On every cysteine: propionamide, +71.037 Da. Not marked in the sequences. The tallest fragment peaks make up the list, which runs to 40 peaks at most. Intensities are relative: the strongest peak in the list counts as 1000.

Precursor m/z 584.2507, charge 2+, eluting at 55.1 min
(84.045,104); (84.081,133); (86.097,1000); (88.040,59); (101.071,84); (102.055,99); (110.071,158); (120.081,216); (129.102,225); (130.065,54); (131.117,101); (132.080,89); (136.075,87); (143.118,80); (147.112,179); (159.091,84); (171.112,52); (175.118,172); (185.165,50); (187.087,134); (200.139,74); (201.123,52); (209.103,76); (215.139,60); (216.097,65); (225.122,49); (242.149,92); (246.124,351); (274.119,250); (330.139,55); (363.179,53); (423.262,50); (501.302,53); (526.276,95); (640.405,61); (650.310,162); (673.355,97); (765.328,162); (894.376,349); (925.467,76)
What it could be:
1. SWEDGMVGMR, secure
PTMs: none
Elemental formula: C48H74N14O16S2
Calculated mass: 1166.4849 Da
Mass error: +1.7 ppm
Share of listed intensity explained: 34%
Protein: peptidylprolyl isomerase (FKBP15, A0AAA9TG77)
Position in protein: 240-249
Protein's organism: Bos taurus
Observed mass: 1166.487 Da
Ions assigned: y1 at 175.118, y3 at 363.179, y6 at 650.310, y7 at 765.328, y8 at 894.376, b2 at 274.119, a2 at 246.124, E-18 immonium at 84.045, D immonium at 88.040, E immonium at 102.055, W immonium at 159.091

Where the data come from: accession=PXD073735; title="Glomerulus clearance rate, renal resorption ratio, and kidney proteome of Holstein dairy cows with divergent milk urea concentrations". Taxon: Bos taurus. Sample conditions: strain: German Holstein; material: kidney cortex and medulla; medium: total mixed ration, 15% crude protein. Peptides were produced with trypsin as the protease. Which instrument? Q Exactive HF.